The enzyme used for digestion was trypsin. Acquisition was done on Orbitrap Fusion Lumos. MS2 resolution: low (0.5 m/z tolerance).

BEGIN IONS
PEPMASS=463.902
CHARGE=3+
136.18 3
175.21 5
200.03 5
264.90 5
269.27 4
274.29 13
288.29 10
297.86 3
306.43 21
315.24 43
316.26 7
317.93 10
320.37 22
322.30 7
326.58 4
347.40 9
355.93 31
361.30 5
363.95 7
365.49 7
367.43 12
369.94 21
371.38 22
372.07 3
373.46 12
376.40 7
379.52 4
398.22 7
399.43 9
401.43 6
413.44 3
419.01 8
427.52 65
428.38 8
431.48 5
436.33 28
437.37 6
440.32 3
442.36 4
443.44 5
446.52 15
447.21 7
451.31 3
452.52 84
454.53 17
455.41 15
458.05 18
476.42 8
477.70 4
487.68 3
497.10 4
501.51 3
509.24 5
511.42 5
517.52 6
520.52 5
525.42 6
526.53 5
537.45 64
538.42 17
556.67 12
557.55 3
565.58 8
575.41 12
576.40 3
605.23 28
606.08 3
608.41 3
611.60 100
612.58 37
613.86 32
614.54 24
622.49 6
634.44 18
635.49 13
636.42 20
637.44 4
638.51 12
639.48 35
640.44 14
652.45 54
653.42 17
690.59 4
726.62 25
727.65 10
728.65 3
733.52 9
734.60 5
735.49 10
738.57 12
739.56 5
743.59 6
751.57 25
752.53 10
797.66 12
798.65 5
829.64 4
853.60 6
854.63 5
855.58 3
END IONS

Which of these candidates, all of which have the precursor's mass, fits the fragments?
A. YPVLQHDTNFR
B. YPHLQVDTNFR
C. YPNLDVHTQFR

Answer: B (YPHLQVDTNFR).

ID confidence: 99%
Labelled peaks: y1+ 175.21, y5-H2O++ 317.93, b5++ 320.37, y2+ 322.30, y6-H2O++ 367.43, b6++ 369.94, y6++ 376.40, b3+ 398.22, b7++ 427.52, y3+ 436.33, y3+ iso1 437.37, y7++ 440.32, p-H2O+++ 458.05, b4+ 511.42, y4+ 537.45, y4+ iso1 538.42, b10++ 608.41, y10++ 613.86, y5-H2O+ 634.44, b5+ 639.48, b5+ iso1 640.44, y5+ 652.45, y5+ iso1 653.42, y6-H2O+ 733.52, y6-H2O+ iso1 734.60, b6+ 738.57, b6+ iso1 739.56, y6+ 751.57, y6+ iso1 752.53, b7+ 853.60